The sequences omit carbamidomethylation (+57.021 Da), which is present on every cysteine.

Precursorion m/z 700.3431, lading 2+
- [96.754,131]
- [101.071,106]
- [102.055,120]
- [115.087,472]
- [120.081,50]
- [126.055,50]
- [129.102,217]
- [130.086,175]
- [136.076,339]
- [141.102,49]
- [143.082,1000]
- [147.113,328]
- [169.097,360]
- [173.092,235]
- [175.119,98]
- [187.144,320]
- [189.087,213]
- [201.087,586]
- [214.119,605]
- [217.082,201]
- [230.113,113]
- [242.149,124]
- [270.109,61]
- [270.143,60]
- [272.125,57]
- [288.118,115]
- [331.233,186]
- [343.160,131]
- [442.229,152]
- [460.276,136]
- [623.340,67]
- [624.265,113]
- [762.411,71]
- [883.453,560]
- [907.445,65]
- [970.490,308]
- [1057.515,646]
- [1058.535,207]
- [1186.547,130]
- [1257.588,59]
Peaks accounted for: y1 +K 147.11, y3 +AL 331.23, y4 +E 460.28, y5 +Y 623.34, y7 +PY 883.45, y7++ 442.23, y8 +S 970.49, y9 +S 1057.52, y10 +E 1186.55, y11 +A 1257.59, b2 +AA 143.08, b3 +A 214.12, b4 +E 343.16, y1-H2O 129.10, y1-NH3 130.09, a2 115.09, int(AE-CO) 173.09, int(ES-CO) 189.09, int(AE) 201.09, int(ES) 217.08, int(AES-H2O) 270.11, int(AAE) 272.13, int(AES) 288.12, int(PYYEA) 624.27, immonium E 102.06, immonium Y 136.08
Putative IDs: {"AAAESSPYYEALK": "high"}
Theoretical neutral mass: 1398.6667 Da
Error: +3.5 ppm
Precursor neutral mass: 1398.672 Da
Order not fixed by the main ion series: P7-Y8, A11-L12

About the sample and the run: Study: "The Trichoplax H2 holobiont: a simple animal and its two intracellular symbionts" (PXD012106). Species of origin: Trichoplax sp. H2. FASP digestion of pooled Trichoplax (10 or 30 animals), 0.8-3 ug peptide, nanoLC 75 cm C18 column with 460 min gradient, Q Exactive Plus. The sample: material: whole animals. Proteolysis was carried out with trypsin. Ions fragmented via HCD.